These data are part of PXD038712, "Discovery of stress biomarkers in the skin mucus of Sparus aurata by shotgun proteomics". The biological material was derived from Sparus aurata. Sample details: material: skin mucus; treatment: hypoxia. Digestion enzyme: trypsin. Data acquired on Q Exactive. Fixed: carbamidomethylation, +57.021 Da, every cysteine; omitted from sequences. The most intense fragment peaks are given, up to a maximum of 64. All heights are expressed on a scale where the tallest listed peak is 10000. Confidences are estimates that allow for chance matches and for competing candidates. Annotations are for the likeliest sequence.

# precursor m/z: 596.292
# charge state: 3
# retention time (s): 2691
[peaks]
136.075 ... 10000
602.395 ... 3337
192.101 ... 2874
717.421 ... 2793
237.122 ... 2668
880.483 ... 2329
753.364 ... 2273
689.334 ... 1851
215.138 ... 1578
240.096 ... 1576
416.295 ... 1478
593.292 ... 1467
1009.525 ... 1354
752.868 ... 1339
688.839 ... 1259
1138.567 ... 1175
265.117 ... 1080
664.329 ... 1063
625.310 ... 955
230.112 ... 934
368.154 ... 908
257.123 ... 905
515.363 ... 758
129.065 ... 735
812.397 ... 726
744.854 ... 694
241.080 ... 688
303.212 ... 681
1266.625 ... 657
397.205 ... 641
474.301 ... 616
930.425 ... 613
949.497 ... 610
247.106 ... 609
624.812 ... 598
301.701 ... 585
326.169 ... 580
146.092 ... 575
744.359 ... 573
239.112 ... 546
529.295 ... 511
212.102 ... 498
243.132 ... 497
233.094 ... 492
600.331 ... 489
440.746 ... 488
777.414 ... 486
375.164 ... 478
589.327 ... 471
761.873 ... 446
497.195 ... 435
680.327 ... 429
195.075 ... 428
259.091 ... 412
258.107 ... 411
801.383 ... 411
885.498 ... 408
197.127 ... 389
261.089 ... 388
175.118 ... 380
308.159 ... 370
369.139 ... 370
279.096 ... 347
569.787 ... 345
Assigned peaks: imm Y at 136.075, internal TQ-18 at 212.102, internal TQ at 230.112, a2 at 237.122, internal QE-18 at 240.096, internal EE-18 at 241.080, b2-18 at 247.106, internal QQ at 257.123, internal QE at 258.107, internal EE at 259.091, b2 at 265.117, internal YD at 279.096, y5^2 at 301.701, y2 at 303.212, b3-18 at 375.164, y3 at 416.295, y7^2 at 440.746, y4 at 515.363, y9^2 at 569.787, y5 at 602.395, y10-18^2 at 624.812, y11-18^2 at 688.839, y11-17^2 at 689.334, y6 at 717.421, y12-18^2 at 752.868, y12-17^2 at 753.364, y12^2 at 761.873, y13^2 at 812.397, y7 at 880.483, y8 at 1009.525, y9 at 1138.567, y10 at 1266.625
Candidates:
* YTQQQEEYDSVLRK, confident
PTMs: none; Molecular formula: C77H119N21O28; Theoretical neutral mass: 1785.8533 Da; Explained intensity: 67%; Cleavages seen: 11 of 13; Protein match: Desmoplakin b (LOC115591463, A0A671W225); Position in protein: 1227-1240; Taxon: Sparus aurata; Precursor neutral mass: 1785.854 Da